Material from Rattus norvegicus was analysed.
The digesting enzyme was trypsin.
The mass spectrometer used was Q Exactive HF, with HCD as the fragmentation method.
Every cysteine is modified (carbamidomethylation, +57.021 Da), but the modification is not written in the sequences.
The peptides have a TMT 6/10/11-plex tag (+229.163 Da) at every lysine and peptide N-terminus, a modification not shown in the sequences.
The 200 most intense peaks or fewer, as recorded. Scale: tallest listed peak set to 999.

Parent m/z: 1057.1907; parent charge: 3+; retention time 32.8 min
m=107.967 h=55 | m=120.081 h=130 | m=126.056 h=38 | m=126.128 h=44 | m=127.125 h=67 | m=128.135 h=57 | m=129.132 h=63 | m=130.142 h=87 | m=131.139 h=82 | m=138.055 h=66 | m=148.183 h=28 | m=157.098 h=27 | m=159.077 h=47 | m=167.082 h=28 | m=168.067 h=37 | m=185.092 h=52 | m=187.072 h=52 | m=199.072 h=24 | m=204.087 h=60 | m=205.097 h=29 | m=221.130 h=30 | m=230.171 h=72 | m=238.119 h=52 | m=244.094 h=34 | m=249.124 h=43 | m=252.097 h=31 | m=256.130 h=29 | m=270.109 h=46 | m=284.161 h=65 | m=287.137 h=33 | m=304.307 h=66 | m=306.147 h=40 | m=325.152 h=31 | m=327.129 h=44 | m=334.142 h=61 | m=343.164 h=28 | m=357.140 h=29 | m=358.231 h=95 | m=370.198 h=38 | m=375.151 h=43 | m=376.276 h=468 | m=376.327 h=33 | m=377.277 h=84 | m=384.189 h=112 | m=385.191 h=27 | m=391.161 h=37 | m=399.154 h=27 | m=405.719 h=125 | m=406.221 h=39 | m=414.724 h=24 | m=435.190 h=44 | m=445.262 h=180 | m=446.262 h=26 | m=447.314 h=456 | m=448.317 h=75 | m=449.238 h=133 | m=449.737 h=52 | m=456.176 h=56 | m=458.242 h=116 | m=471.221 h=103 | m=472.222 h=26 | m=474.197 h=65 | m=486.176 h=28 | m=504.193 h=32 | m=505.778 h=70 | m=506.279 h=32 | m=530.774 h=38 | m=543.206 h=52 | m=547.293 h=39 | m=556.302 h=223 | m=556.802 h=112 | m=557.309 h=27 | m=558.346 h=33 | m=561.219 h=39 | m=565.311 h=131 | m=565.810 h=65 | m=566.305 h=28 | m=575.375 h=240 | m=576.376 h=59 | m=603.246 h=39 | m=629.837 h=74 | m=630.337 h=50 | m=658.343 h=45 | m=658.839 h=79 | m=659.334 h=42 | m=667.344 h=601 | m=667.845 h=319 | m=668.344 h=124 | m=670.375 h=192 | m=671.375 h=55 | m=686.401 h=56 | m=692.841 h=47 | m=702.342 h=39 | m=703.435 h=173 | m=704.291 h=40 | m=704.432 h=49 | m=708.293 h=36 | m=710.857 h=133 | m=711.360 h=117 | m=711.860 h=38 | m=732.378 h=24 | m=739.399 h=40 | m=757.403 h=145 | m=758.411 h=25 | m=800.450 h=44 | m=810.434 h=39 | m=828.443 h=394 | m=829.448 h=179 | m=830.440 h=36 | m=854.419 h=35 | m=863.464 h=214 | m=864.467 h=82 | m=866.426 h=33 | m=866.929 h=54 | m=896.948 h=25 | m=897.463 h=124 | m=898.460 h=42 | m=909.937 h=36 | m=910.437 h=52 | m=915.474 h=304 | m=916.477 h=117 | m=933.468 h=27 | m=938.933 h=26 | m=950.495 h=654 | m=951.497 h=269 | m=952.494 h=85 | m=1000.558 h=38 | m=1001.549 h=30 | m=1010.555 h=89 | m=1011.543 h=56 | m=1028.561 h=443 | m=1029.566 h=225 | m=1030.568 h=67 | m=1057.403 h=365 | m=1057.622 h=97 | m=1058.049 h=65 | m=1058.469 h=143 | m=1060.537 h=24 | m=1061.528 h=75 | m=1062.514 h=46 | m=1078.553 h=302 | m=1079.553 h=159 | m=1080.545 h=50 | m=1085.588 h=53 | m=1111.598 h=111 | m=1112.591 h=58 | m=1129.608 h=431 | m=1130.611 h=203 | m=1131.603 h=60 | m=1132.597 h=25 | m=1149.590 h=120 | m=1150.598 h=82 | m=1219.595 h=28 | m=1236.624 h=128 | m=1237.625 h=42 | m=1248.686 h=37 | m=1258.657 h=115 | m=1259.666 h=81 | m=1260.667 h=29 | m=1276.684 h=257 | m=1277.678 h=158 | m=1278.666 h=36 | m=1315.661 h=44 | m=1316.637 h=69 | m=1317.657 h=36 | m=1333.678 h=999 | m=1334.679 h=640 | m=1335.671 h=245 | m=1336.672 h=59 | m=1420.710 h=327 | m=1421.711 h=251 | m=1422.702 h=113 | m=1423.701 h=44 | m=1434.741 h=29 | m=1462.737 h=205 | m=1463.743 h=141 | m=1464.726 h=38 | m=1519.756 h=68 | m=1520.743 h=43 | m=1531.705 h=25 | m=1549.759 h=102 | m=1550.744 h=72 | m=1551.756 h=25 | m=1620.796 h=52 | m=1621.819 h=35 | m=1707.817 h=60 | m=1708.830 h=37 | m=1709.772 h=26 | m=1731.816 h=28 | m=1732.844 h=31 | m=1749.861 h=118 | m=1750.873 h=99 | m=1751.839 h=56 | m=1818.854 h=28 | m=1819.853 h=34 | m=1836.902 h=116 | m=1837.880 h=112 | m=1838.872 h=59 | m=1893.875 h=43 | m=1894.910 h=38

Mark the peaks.
* 376.276 = y1 +K
* 447.314 = y2 +A
* 575.375 = y3 +Q
* 703.435 = y4 +Q
* 863.464 = y5 +C
* 950.495 = y6 +S
* 1078.553 = y7 +Q
* 1149.590 = y8 +A
* 1236.624 = y9 +S
* 667.344 = y10(2+) +P
* 1420.710 = y11 +S
* 710.857 = y11(2+)
* 1549.759 = y12 +E
* 1707.817 = y14 +GT
* 854.419 = y14(2+)
* 1893.875 = y16 +GE
* 358.231 = b1 +Q
* 445.262 = b2 +S
* 670.375 = b4 +PQ
* 757.403 = b5 +S
* 828.443 = b6 +A
* 915.474 = b7 +S
* 1028.561 = b8 +L
* 1129.608 = b9 +T
* 1276.684 = b10 +F
* 1333.678 = b11 +G
* 1462.737 = b12 +E
* 1519.756 = b13 +G
* 1620.796 = b14 +T
* 1749.861 = b15 +E
* 1836.902 = b16 +S
* 558.346 = y3-17
* 686.401 = y4-17
* 933.468 = y6-17
* 1060.537 = y7-18
* 1061.528 = y7-17
* 530.774 = y7-18(2+)
* 566.305 = y8-18(2+)
* 1219.595 = y9-17
* 1315.661 = y10-18
* 1316.637 = y10-17
* 658.343 = y10-18(2+)
* 658.839 = y10-17(2+)
* 702.342 = y11-17(2+)
* 909.937 = y15-18(2+)
* 910.437 = y15-17(2+)
* 938.933 = y16-17(2+)
* 1062.514 = y18-18(2+)
* 739.399 = b5-18
* 810.434 = b6-18
* 897.463 = b7-18
* 1010.555 = b8-18
* 1011.543 = b8-17
* 1111.598 = b9-18
* 1258.657 = b10-18
* 1731.816 = b15-18
* 1732.844 = b15-17
* 1818.854 = b16-18
* 1819.853 = b16-17
* 800.450 = a6
* 1248.686 = a10
* 1434.741 = a12
* 157.098 = internal SP-28
* 159.077 = internal SA
* 167.082 = internal SP-18
* 185.092 = internal SP
* 187.072 = internal GE
* 205.097 = internal FG
* 221.130 = internal TF-28
* 238.119 = internal PSA-18
* 244.094 = internal GEG
* 249.124 = internal TF
* 256.130 = internal PSA
* 287.137 = internal QSA
* 306.147 = internal TFG
* 334.142 = internal FGE
* 343.164 = internal SPSA
* 375.151 = internal GTES
* 384.189 = internal PQSA
* 391.161 = internal FGEG
* 435.190 = internal TFGE
* 449.238 = internal SLTF
* 471.221 = internal PQSAS
* 120.081 = imm(F)
* 230.171 = whole tag
* 126.128 = reporter
* 127.125 = reporter
* 128.135 = reporter
* 129.132 = reporter
* 130.142 = reporter
* 131.139 = reporter
* 377.277 = y1 M+1
* 385.191 = internal PQSA M+1
* 446.262 = b2 M+1
* 448.317 = y2 M+1
* 472.222 = internal PQSAS M+1
* 576.376 = y3 M+1
* 667.845 = y10(2+) M+1
* 668.344 = y10(2+) M+2
* 671.375 = b4 M+1
* 711.360 = y11(2+) M+1
* 711.860 = y11(2+) M+2
* 758.411 = b5 M+1
* 829.448 = b6 M+1
* 864.467 = y5 M+1
* 898.460 = b7-18 M+1
* 916.477 = b7 M+1
* 951.497 = y6 M+1
* 952.494 = y6 M+2
* 1029.566 = b8 M+1
* 1030.568 = b8 M+2
* 1079.553 = y7 M+1
* 1130.611 = b9 M+1
* 1150.598 = y8 M+1
* 1237.625 = y9 M+1
* 1259.666 = b10-18 M+1
* 1260.667 = b10-18 M+2
* 1277.678 = b10 M+1
* 1334.679 = b11 M+1
* 1335.671 = b11 M+2
* 1336.672 = b11 M+3
* 1421.711 = y11 M+1
* 1422.702 = y11 M+2
* 1423.701 = y11 M+3
* 1463.743 = b12 M+1
* 1708.830 = y14 M+1
* 1750.873 = b15 M+1

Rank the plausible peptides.
1. QSPQSASLTFGEGTESPSAQSCQQAK (0.99)

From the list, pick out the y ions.
y1, y2, y3, y4, y5, y6, y7, y8, y9, y10, y11, y12, y14 and y16.

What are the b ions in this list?
b1, b2, b4, b5, b6, b7, b8, b9, b10, b11, b12, b13, b14, b15 and b16.

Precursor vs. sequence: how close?
The calculated value is m/z 1057.1872, and the resulting error is +3.3 ppm.

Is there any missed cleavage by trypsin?
No missed sites.